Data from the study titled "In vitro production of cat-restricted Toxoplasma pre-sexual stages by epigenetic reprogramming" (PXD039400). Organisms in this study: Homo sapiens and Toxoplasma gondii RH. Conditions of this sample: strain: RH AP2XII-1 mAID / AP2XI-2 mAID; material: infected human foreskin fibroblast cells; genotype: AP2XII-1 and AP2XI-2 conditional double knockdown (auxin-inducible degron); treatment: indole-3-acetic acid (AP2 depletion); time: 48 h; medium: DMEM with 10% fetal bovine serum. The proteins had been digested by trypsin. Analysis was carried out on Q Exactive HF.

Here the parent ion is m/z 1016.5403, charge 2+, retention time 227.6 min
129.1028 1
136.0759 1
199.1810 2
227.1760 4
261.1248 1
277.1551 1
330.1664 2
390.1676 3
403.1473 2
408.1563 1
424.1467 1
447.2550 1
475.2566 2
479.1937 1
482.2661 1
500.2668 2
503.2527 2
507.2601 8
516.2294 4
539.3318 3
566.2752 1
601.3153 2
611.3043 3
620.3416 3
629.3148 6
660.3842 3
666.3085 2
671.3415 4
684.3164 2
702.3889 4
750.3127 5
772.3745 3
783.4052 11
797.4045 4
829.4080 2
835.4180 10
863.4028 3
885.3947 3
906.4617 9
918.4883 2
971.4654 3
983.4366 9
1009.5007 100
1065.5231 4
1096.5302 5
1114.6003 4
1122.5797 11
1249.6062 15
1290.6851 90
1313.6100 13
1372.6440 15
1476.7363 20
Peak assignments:
ion	m/z
y8	1009.5007
y11	1290.6851
y13	1476.7363
y9	1122.5797
y6	783.4052
y4	507.2601
internal PEYISC(+57.02)	750.3127
b2	227.1760
internal PAIPEY	671.3415
y5	620.3416
internal PEY	390.1676
internal DTGE	403.1473
a2	199.1810
internal IDT	330.1664
internal IPEY	503.2527
internal YI	277.1551
immonium Y	136.0759
y1-H2O	129.1028
Peptide: ILIDTGEPAIPEYISC(+57.02)LK (strong)
PTMs: carbamidomethylation on C16 | Precursor mass error: +3.1 ppm | Matched intensity: 65% | Bonds covered: 8 of 17 | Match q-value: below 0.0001 | Protein match: Endoribonuclease LACTB2 (LACTB2, Q53H82) | Position in protein: 43-60 | Neutral mass: 2031.066 Da